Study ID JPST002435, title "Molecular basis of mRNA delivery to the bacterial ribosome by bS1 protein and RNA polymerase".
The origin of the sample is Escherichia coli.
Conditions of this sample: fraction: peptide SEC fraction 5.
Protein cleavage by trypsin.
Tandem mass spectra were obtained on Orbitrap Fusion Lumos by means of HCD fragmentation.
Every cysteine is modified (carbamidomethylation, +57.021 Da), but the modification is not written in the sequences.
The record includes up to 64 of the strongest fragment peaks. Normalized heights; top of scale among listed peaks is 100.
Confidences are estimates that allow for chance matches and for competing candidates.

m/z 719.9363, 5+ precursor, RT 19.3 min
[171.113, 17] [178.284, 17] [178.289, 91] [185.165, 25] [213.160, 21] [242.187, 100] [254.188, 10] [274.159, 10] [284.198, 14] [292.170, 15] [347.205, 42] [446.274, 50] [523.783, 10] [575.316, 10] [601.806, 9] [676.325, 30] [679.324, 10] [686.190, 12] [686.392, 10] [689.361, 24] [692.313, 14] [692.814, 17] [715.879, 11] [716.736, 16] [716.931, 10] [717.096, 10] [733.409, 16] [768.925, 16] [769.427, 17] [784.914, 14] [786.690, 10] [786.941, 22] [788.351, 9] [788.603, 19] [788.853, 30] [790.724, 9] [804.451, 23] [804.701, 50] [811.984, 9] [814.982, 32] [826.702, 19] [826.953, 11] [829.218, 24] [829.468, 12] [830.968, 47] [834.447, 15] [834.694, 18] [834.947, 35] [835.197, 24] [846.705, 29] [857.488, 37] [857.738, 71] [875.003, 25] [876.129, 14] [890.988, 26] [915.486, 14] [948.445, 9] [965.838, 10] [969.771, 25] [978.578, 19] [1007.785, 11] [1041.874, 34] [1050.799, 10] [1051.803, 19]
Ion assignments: 347.205 -> y3 | 446.274 -> y4 | 575.316 -> y5 | 689.361 -> y6 | 969.771 -> b26(3+) | 1007.785 -> b27(3+) | 1050.799 -> b28(3+)
Top candidate: SEM[Oxidation]CLVM[Oxidation]EQMGLVVEAHHHEVATAGQNEVATR
Confidence in the match: very low, 25%
Could also be: SEMCLVM[Oxidation]EQM[Oxidation]GLVVEAHHHEVATAGQNEVATR, very low, 20%; SEM[Oxidation]CLVMEQM[Oxidation]GLVVEAHHHEVATAGQNEVATR, very low, 15%
Positional isomers that this scan does not fully resolve.
Measured neutral mass: 3594.645 Da